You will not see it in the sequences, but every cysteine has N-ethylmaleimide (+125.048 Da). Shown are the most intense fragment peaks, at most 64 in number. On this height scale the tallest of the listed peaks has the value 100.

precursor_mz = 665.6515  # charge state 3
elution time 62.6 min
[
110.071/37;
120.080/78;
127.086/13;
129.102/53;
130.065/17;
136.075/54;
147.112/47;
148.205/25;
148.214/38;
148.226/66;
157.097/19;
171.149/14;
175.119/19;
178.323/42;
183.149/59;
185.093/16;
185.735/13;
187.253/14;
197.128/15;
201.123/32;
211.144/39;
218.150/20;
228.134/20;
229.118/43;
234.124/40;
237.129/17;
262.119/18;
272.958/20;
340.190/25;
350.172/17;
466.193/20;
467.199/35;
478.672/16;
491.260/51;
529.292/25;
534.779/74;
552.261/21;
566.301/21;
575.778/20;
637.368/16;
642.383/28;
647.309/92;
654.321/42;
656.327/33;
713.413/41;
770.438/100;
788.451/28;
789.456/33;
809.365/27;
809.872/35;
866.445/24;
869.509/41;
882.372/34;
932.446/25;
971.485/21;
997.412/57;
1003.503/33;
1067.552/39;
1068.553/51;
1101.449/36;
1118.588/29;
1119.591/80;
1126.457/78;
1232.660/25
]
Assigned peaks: [(175.12, "y1 +R"), (491.26, "y4 +TQS"), (654.32, "y5 +Y"), (882.37, "y6 +C"), (997.41, "y7 +D"), (1126.46, "y8 +E"), (201.12, "b3(2+) +RML"), (529.29, "b4 +Q"), (642.38, "b5 +L"), (713.41, "b6 +A"), (770.44, "b7 +G"), (869.51, "b8 +V"), (237.13, "y4-H2O(2+)"), (228.13, "internal-AGV"), (136.08, "imm Y")]
Best hit: RMLQLAGVEDCYTQSR, near certain, 99%
PTMs: only the fixed ones; Chemical formula: C83H135N25O28S2; Theoretical neutral mass: 1993.9350 Da; Precursor mass error: -1.2 ppm; Bonds covered: 11 of 15; Organism: Rhodotorula toruloides; Order not fixed by the main ion series: R1-L3, T13-S15

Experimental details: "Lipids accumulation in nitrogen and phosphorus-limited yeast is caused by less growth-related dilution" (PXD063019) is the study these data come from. The study's record names Yarrowia lipolytica and Rhodotorula toruloides. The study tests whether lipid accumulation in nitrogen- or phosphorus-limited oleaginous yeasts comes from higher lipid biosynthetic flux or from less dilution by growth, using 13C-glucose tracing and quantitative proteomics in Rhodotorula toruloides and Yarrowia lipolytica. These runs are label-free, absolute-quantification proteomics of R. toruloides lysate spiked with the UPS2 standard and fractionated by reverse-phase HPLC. Conditions of this sample: strain: IFO0880; material: cells; method: label-free data-dependent acquisition, Orbitrap Fusion Lumos. Digest: trypsin. Fragmentation was carried out by HCD.